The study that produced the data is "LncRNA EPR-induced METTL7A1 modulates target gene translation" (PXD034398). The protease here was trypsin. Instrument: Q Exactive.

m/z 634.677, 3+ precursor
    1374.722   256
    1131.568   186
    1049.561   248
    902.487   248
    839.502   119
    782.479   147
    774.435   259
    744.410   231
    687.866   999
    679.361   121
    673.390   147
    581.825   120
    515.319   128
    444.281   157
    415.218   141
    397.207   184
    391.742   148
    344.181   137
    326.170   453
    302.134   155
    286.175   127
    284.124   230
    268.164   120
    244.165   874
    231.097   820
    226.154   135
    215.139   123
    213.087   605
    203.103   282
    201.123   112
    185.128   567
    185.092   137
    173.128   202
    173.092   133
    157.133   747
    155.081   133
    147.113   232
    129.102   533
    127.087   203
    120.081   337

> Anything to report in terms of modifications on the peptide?
No reportable modification.

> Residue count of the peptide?
Number of residues: 17.

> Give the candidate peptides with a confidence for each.
  LATELPDLFQTAKTEPK, 0.99

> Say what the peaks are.
687.87 -> y12²⁺, 244.17 -> y2, 231.10 -> TE internal, 157.13 -> a2, 213.09 -> PD internal, 185.13 -> b2, 129.10 -> y1-H2O, 326.17 -> LPD internal, 120.08 -> F immonium, 203.10 -> TE-CO internal, 774.44 -> y7, 1374.72 -> y12, 1049.56 -> y9, 902.49 -> y8, 147.11 -> y1, 744.41 -> y13²⁺, 284.12 -> ATE-H2O internal, 397.21 -> b4-H2O, 302.13 -> ATE internal, 673.39 -> y6, 415.22 -> b4, 344.18 -> TEL internal, 185.09 -> PD-CO internal, 226.15 -> y2-H2O, 173.09 -> AT internal, 155.08 -> AT-H2O internal, 286.18 -> b3, 268.16 -> b3-H2O, 581.83 -> y10²⁺

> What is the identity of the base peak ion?
At m/z 687.866: y12²⁺, corresponding to the last 12 residues (PDLFQTAKTEPK), charge 2+.

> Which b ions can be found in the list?
b2, b3 and b4.

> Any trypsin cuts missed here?
It contains 1, located after K13.